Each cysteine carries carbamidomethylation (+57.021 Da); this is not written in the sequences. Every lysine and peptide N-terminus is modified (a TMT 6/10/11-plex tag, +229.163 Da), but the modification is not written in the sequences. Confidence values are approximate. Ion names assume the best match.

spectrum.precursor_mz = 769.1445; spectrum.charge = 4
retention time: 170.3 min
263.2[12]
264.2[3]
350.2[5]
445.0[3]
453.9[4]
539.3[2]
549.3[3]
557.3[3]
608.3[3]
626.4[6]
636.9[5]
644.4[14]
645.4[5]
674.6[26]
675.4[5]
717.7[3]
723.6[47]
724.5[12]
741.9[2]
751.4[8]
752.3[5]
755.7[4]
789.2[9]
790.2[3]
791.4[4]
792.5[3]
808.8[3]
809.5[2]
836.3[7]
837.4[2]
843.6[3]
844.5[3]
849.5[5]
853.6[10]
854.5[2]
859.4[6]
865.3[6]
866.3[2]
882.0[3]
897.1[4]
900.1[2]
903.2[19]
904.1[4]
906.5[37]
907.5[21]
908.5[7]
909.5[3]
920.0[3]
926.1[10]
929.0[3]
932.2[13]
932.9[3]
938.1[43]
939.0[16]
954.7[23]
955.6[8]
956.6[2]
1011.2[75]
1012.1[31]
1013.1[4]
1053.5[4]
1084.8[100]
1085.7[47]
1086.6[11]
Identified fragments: y2 +PF at 263.2 | y3 +S at 350.2 | y8 at 809.5 | y9 +P at 906.5 | y10 +F at 1053.5 | b11^2 at 789.2 | b12^2 +E at 853.6 | b13^2 +S at 897.1 | b14^2 +D at 954.7 | b15^2 +L at 1011.2 | b16^2 +F at 1084.8 | y8-H2O at 791.4 | y8-H2O iso1 at 792.5 | y9 iso1 at 907.5
What it could be: {"LFDQFFGEHLLESDLFPASTSLSPF": "probable"}
Mods: only the fixed ones
Formula: C143[13C]4H210N29[15N]O42
Mass error: +5.4 ppm
Explained intensity: 41%
Backbone bonds with an ion: 9 of 24
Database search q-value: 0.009
Source protein: Alpha-crystallin B chain (CRYAB, P02510)
Location: 23-47
Peptide ends: one end was not made by the enzyme
Residues whose order the peaks leave open: L1-L11, A18-L22, P24-F25

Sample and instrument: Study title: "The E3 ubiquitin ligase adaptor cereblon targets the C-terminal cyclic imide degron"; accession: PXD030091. The study's record names Homo sapiens and Bos taurus. Proteolysis was carried out with trypsin. The measurements used Orbitrap Fusion Lumos as the mass spectrometer and CID for fragmentation. Fragment tolerance: 0.5 m/z.